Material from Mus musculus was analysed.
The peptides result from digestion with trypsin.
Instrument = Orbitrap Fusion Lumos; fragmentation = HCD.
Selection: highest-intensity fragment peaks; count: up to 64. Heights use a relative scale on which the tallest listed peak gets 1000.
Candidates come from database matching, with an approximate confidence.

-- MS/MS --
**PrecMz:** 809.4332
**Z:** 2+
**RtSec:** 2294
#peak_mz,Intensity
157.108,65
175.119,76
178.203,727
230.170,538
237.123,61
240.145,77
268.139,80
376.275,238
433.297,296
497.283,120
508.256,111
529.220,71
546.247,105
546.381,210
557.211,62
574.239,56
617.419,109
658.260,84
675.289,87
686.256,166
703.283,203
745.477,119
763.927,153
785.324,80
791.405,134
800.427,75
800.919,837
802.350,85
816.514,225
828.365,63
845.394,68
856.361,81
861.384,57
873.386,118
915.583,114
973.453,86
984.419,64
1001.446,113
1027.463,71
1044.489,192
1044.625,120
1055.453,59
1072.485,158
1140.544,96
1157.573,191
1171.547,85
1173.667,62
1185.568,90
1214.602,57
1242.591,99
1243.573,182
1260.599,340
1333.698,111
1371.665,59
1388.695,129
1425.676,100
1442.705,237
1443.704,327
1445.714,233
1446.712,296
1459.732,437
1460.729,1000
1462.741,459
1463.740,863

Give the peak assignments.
{"376.275": "y1", "433.297": "y2", "546.381": "y3", "617.419": "y4", "745.477": "y5", "816.514": "y6", "915.583": "y7", "1044.625": "y8", "1173.667": "y9", "1333.698": "y10", "574.239": "b4", "703.283": "b5", "802.350": "b6", "873.386": "b7", "1001.446": "b8", "1072.485": "b9", "1185.568": "b10", "1242.591": "b11", "268.139": "b2-NH3", "557.211": "b4-NH3", "686.256": "b5-NH3", "785.324": "b6-NH3", "856.361": "b7-NH3", "984.419": "b8-NH3", "1055.453": "b9-NH3", "546.247": "a4", "675.289": "a5", "845.394": "a7", "973.453": "a8", "1044.489": "a9", "1157.573": "a10", "1214.602": "a11", "800.427": "p-H2O++", "800.919": "p-NH3++", "230.170": "tag ion"}

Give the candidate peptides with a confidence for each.
- RQC[+57.0215]EEVAQALGK[+229.1629] (99%)

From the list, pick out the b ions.
b4, b5, b6, b7, b8, b9, b10 and b11.

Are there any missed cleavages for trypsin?
1 skipped, after R1.